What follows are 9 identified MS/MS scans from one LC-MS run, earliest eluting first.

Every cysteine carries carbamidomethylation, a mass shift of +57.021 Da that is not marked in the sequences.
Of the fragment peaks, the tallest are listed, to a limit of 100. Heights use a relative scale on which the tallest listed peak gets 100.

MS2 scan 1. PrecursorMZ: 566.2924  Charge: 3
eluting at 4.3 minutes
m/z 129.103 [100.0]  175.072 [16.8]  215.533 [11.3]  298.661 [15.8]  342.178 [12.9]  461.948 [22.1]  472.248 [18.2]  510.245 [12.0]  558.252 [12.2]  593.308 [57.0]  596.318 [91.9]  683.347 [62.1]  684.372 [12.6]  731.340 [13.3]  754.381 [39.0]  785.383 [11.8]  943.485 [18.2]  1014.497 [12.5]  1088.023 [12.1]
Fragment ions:
* 596.318 = y5
* 298.661 = y5²⁺
* 683.347 = y6
* 342.178 = y6²⁺
* 754.381 = y7
* 129.103 = b2²⁺
* 943.485 = b10
* 472.248 = b10²⁺
Call: KKIEGGAGSDASPNHTK [fairly high]
Chemical formula: C70H117N23O26

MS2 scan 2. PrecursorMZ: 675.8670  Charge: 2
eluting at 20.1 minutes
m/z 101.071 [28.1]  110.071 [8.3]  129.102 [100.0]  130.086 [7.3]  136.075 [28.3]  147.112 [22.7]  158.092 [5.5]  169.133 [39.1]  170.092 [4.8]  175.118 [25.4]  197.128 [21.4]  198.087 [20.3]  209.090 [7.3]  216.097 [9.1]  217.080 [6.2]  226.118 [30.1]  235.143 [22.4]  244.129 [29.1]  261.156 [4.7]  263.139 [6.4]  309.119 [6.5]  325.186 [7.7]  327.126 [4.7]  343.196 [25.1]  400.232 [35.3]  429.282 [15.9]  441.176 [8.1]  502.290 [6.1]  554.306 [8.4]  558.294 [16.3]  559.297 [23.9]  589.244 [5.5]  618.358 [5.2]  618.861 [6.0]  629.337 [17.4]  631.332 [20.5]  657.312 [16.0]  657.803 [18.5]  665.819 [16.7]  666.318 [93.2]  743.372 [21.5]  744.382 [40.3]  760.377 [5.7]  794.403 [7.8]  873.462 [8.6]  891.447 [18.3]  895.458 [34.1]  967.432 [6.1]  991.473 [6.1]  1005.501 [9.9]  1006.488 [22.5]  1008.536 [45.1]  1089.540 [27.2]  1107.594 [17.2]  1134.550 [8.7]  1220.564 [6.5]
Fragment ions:
* 147.112 = y1
* 261.156 = y2
* 666.318 = y5
* 794.403 = y6
* 895.458 = y7
* 1008.536 = y8
* 1107.594 = y9
* 554.306 = y9²⁺
* 618.358 = y10²⁺
* 244.129 = b2
* 343.196 = b3
* 129.102 = y1-H2O
* 130.086 = y1-NH3
* 226.118 = b2-H2O
* 325.186 = b3-H2O
* 618.861 = y10²⁺+i
Call: DKVLTKEEFNK [high]
Chemical formula: C60H99N15O20

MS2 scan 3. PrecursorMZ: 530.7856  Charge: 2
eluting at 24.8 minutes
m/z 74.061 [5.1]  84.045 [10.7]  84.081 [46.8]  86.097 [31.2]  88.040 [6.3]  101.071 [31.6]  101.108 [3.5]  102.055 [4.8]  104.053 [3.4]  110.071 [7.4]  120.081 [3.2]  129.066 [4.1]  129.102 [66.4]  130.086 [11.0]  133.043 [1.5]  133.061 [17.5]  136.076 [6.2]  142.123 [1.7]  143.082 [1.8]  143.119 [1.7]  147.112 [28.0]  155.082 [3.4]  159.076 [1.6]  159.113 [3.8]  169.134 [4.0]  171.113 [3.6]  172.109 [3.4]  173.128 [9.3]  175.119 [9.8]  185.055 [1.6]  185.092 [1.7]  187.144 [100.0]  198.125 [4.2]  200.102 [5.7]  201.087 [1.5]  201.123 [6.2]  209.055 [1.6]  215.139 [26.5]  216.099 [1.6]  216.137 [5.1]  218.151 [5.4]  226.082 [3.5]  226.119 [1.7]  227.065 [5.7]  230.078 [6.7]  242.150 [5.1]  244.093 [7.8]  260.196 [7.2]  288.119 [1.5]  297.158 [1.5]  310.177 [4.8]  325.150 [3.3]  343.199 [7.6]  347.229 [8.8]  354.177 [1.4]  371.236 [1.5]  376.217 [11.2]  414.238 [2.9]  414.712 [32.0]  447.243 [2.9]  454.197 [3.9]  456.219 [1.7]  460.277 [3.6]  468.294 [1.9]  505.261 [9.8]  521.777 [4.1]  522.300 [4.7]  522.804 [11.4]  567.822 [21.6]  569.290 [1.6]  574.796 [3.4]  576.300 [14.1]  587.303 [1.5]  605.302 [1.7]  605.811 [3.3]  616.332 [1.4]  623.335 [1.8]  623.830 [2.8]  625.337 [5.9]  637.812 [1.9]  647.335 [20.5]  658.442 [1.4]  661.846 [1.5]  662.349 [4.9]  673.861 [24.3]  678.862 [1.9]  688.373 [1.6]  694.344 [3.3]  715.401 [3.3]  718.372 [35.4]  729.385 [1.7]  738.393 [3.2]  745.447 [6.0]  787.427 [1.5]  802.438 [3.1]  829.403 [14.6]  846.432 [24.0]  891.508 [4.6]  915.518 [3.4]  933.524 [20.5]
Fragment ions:
* 147.112 = y1
* 218.151 = y2
* 376.217 = y4
* 505.261 = y5
* 576.300 = y6
* 647.335 = y7
* 718.372 = y8
* 846.432 = y9
* 215.139 = b2
* 343.199 = b3
* 414.238 = b4
* 129.102 = y1-H2O
* 130.086 = y1-NH3
* 201.123 = y2-NH3
* 829.403 = y9-NH3
* 414.712 = y9-H2O²⁺
* 74.061 = a1
* 187.144 = a2
* 521.777 = prec-H2O²⁺
* 143.082 = int AA
* 159.076 = int SA
* 172.109 = int QA-CO
* 200.102 = int QA
* 201.087 = int AE
* 242.150 = int LQ
* 288.119 = int AES
* 84.045 = imm. E-H2O
* 84.081 = imm. K-NH3
* 86.097 = imm. L/I
* 101.071 = imm. Q
* 101.108 = imm. K
* 102.055 = imm. E
Call: TLQAAAESAAK [high]
Chemical formula: C44H77N13O17

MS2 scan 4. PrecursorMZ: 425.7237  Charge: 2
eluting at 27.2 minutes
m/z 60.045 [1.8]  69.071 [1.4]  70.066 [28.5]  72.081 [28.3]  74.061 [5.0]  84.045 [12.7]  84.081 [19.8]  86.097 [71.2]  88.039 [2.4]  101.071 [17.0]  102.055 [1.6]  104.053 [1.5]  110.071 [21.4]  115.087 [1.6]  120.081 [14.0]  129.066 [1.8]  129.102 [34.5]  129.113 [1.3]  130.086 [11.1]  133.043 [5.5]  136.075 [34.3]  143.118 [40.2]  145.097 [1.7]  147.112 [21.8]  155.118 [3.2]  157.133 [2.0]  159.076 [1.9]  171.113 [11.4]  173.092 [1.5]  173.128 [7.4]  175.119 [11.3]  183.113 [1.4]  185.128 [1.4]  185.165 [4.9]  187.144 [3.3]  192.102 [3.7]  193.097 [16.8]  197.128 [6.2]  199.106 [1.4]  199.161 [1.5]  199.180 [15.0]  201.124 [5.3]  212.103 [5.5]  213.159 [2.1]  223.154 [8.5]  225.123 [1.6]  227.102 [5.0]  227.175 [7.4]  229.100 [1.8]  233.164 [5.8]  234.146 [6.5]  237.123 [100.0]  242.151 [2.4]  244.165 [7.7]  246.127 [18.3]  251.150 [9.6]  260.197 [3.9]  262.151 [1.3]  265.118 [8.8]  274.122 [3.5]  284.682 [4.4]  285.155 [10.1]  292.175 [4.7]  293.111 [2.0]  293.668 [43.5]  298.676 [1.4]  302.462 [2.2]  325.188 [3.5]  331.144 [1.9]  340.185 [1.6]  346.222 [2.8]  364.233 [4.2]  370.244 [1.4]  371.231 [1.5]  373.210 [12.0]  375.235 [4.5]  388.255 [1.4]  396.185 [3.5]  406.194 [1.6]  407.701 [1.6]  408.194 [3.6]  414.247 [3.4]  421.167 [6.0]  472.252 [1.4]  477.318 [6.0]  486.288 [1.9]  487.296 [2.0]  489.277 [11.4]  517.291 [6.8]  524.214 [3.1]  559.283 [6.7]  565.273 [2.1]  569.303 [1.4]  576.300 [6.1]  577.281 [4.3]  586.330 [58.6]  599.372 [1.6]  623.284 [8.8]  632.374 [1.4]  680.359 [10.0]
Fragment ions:
* 175.119 = y1
* 262.151 = y2
* 375.235 = y3
* 489.277 = y4
* 586.330 = y5
* 293.668 = y5²⁺
* 265.118 = b2
* 472.252 = y4-NH3
* 569.303 = y5-NH3
* 285.155 = y5-NH3²⁺
* 74.061 = a1
* 237.123 = a2
* 173.128 = int LS-CO
* 183.113 = int LS-H2O
* 201.124 = int LS
* 212.103 = int PN
* 325.188 = int PNL
* 60.045 = imm. S
* 70.066 = imm. P
* 86.097 = imm. L/I
* 129.113 = imm. R
* 136.075 = imm. Y
Call: TYPNLSR [high]
Chemical formula: C37H59N11O12

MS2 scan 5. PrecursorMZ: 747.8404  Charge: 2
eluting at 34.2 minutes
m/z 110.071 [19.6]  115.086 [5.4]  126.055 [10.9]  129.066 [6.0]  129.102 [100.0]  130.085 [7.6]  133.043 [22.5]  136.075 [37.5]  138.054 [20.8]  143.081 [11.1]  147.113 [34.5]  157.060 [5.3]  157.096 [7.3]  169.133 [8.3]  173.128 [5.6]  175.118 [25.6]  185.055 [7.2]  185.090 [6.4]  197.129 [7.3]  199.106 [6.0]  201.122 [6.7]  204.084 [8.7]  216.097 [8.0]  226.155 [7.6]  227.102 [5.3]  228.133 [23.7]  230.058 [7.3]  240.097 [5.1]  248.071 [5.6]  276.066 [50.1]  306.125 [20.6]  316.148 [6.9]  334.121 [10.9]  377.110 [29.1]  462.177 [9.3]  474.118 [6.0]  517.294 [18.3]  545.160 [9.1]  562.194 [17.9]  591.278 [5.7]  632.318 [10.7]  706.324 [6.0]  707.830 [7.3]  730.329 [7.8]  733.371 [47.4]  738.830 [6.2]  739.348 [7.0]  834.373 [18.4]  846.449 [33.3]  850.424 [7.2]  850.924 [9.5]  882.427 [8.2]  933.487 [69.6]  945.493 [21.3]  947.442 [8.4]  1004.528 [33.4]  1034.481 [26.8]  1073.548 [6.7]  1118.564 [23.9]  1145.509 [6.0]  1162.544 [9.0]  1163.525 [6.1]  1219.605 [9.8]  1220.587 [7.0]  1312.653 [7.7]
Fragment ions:
* 147.113 = y1
* 517.294 = y4
* 632.318 = y5
* 733.371 = y6
* 846.449 = y7
* 933.487 = y8
* 1004.528 = y9
* 1118.564 = y10
* 1219.605 = y11
* 276.066 = b2
* 377.110 = b3
* 562.194 = b5
* 129.102 = y1-H2O
* 130.085 = y1-NH3
* 545.160 = b5-NH3
* 133.043 = a1
* 248.071 = a2
* 738.830 = prec-H2O²⁺
* 173.128 = int SL-CO
* 201.122 = int SL
* 216.097 = int TN
Call: CDTNASLTDEQIK [high]
Chemical formula: C59H99N17O26S
Species: Nasonia vitripennis

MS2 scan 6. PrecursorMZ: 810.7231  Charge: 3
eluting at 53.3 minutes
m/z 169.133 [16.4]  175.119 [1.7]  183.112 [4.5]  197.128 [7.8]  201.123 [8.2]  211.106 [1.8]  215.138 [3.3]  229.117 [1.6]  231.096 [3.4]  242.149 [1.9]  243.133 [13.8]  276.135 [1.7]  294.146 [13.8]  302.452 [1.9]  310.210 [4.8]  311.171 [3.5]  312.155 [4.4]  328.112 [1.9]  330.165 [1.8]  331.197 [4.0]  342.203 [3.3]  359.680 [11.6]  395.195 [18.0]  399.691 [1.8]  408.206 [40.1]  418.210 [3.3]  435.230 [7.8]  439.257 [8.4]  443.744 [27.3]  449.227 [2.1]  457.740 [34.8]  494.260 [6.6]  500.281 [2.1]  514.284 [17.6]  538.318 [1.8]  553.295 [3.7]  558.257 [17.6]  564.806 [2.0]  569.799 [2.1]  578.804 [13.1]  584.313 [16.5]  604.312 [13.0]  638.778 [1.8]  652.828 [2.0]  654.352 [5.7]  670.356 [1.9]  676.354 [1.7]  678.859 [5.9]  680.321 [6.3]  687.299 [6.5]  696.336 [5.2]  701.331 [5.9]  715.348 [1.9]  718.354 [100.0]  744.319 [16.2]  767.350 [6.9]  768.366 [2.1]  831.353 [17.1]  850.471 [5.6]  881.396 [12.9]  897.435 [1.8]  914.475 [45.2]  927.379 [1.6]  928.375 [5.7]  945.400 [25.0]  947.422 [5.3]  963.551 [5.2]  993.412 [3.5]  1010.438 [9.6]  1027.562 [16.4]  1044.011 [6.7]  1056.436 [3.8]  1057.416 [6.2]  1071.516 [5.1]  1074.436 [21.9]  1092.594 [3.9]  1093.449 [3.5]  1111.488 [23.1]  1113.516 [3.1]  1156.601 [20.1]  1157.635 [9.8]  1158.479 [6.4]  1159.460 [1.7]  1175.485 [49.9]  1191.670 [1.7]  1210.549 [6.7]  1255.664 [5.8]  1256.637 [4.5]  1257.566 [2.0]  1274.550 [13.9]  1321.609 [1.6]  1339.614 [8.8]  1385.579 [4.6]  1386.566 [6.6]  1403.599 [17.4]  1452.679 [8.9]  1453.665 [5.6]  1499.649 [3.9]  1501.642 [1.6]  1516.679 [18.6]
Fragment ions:
* 294.146 = y2
* 395.195 = y3
* 558.257 = y4
* 687.299 = y5
* 744.319 = y6
* 831.353 = y7
* 945.400 = y8
* 1074.436 = y9
* 1175.485 = y10
* 1274.550 = y11
* 1403.599 = y12
* 1516.679 = y13
* 276.135 = b2
* 418.210 = b4
* 604.312 = b6
* 718.354 = b7
* 359.680 = b7²⁺
* 408.206 = b8²⁺
* 914.475 = b9
* 457.740 = b9²⁺
* 1027.562 = b10
* 514.284 = b10²⁺
* 1156.601 = b11
* 578.804 = b11²⁺
* 1255.664 = b12
* 678.859 = b13²⁺
* 331.197 = y3-CH4SO
* 494.260 = y4-CH4SO
* 680.321 = y6-CH4SO
* 767.350 = y7-CH4SO
* 881.396 = y8-CH4SO
* 927.379 = y8-H2O
* 928.375 = y8-NH3
* 1010.438 = y9-CH4SO
* 1056.436 = y9-H2O
* 1057.416 = y9-NH3
* 1111.488 = y10-CH4SO
* 1210.549 = y11-CH4SO
* 1385.579 = y12-H2O
* 1386.566 = y12-NH3
* 1452.679 = y13-CH4SO
* 1499.649 = y13-NH3
* 654.352 = b7-CH4SO
* 701.331 = b7-NH3
* 399.691 = b8-NH3²⁺
* 850.471 = b9-CH4SO
* 449.227 = b9-NH3²⁺
* 569.799 = b11-H2O²⁺
* 1191.670 = b12-CH4SO
* 670.356 = b13-NH3²⁺
* 169.133 = int PV-CO
* 183.112 = int VT-H2O
* 197.128 = int PV
* 201.123 = int VT
* 211.106 = int EV-H2O
* 215.138 = int IE-CO
* 229.117 = int EV
* 231.096 = int TE
* 243.133 = int IE
* 310.210 = int PVI
* 311.171 = int VNP
* 312.155 = int EVT-H2O
* 330.165 = int EVT
* 342.203 = int VIE
* 439.257 = int PVIE
* 538.318 = int PVIEV
Call: KM(ox)AASVNPVIEVTENSGEYTM(ox)K [high]
Chemical formula: C102H168N26O38S2
Species: Nasonia vitripennis

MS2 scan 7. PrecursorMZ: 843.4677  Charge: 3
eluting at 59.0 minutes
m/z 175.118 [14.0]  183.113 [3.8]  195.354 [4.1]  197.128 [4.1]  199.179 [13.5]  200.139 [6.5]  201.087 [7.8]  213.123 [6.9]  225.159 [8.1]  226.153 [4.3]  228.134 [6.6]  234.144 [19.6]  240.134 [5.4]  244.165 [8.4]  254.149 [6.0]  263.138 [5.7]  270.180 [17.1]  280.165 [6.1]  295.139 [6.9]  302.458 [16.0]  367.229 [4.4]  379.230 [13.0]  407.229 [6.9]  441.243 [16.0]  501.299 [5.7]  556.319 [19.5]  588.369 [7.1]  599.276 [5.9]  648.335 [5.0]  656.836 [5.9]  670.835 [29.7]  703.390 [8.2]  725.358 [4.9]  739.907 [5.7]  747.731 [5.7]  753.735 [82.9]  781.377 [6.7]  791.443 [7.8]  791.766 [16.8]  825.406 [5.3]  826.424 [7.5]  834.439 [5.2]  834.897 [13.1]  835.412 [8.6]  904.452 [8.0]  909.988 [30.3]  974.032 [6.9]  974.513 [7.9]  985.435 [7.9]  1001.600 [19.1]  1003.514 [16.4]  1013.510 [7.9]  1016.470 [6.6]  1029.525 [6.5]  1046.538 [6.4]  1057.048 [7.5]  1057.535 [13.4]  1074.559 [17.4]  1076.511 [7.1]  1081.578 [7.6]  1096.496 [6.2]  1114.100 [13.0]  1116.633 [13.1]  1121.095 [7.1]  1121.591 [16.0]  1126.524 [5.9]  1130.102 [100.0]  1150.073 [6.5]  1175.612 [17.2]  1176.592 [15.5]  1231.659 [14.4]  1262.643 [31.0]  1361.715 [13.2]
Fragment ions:
* 234.144 = y2
* 588.369 = y6
* 703.390 = y7
* 1001.600 = y10
* 501.299 = y10²⁺
* 1116.633 = y11
* 739.907 = y14²⁺
* 909.988 = y17²⁺
* 974.032 = y18²⁺
* 1081.578 = y20²⁺
* 1130.102 = y21²⁺
* 753.735 = y21³⁺
* 270.180 = b3
* 367.229 = b4
* 1121.591 = b11
* 1121.095 = y21-H2O²⁺
* 441.243 = int PSQK
Call: GVIPSQKPQDAYKDGLKDLAGLSK [fairly high]
Chemical formula: C112H186N30O36
Species: Nasonia vitripennis

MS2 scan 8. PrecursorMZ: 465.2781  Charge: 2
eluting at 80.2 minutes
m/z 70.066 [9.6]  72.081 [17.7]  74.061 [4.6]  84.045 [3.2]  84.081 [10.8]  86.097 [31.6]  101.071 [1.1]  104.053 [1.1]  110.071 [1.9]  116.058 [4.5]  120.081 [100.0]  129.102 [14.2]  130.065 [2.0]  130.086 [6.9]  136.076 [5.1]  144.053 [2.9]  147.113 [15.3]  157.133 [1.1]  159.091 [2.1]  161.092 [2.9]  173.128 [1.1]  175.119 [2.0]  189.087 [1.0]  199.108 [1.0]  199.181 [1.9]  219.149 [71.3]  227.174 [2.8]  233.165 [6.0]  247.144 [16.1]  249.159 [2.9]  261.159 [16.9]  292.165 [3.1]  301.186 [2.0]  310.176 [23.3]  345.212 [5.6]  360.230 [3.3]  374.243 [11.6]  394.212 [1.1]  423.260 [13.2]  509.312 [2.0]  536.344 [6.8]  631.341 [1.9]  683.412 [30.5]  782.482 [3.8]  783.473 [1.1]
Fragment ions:
* 147.113 = y1
* 310.176 = y2
* 423.260 = y3
* 536.344 = y4
* 683.412 = y5
* 782.482 = y6
* 247.144 = b2
* 394.212 = b3
* 129.102 = y1-H2O
* 130.086 = y1-NH3
* 292.165 = y2-H2O
* 219.149 = a2
* 199.181 = int LL-CO
* 227.174 = int LL
* 233.165 = int FL-CO
* 261.159 = int FL
* 360.230 = int VFL
* 374.243 = int FLL
* 72.081 = imm. V
* 84.081 = imm. K-NH3
* 86.097 = imm. L/I
* 120.081 = imm. F
* 136.076 = imm. Y
Call: FVFLLYK [high]
Chemical formula: C50H72N8O9
Species: Nasonia vitripennis

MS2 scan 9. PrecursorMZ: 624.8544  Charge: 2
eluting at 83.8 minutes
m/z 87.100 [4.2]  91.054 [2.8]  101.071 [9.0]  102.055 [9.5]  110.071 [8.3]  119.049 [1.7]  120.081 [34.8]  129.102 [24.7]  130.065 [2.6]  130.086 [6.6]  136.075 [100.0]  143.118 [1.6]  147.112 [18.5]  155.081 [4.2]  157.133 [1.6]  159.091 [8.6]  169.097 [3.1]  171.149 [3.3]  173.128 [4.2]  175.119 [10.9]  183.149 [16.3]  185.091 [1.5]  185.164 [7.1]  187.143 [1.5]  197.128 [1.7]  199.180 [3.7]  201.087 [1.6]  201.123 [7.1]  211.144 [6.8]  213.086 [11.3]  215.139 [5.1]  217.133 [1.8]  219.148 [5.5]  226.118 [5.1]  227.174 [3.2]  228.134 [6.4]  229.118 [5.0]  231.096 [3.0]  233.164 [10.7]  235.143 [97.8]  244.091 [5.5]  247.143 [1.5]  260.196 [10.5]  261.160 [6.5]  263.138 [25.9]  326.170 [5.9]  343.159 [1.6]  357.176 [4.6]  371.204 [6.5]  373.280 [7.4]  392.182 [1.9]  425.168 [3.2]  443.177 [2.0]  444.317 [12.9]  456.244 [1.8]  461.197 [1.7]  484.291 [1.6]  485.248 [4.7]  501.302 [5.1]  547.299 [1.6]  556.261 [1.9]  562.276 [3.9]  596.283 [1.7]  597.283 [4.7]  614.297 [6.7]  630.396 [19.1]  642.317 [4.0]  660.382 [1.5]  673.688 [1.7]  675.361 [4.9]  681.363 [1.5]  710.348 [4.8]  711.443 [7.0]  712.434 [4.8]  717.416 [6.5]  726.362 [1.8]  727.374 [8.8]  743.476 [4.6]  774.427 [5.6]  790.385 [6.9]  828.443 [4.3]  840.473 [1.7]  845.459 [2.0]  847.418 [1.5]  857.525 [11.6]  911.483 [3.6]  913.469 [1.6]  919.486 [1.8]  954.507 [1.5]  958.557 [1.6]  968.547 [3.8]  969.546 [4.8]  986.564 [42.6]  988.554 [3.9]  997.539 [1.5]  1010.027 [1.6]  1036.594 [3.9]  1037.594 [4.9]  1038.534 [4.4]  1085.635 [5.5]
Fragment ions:
* 147.112 = y1
* 260.196 = y2
* 373.280 = y3
* 444.317 = y4
* 630.396 = y5
* 743.476 = y6
* 857.525 = y7
* 986.564 = y8
* 1085.635 = y9
* 263.138 = b2
* 392.182 = b3
* 129.102 = y1-H2O
* 130.086 = y1-NH3
* 968.547 = y8-H2O
* 969.546 = y8-NH3
* 235.143 = a2
* 199.180 = int LL-CO
* 201.123 = int VE-CO
* 227.174 = int LL
* 228.134 = int NI
* 229.118 = int VE
* 244.091 = int EN
* 343.159 = int VEN
* 357.176 = int ENI
* 371.204 = int IWA
* 456.244 = int VENI
* 484.291 = int IWAL
* 485.248 = int NIWA
* 102.055 = imm. E
* 136.075 = imm. Y
* 159.091 = imm. W
Call: YVENIWALLK [high]
Chemical formula: C61H93N13O15
Species: Nasonia vitripennis

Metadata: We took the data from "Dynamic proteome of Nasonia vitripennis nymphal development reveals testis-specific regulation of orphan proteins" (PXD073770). Sample: Nasonia vitripennis. For digestion, trypsin was used. The mass spectrometer used for acquisition was Q Exactive HF.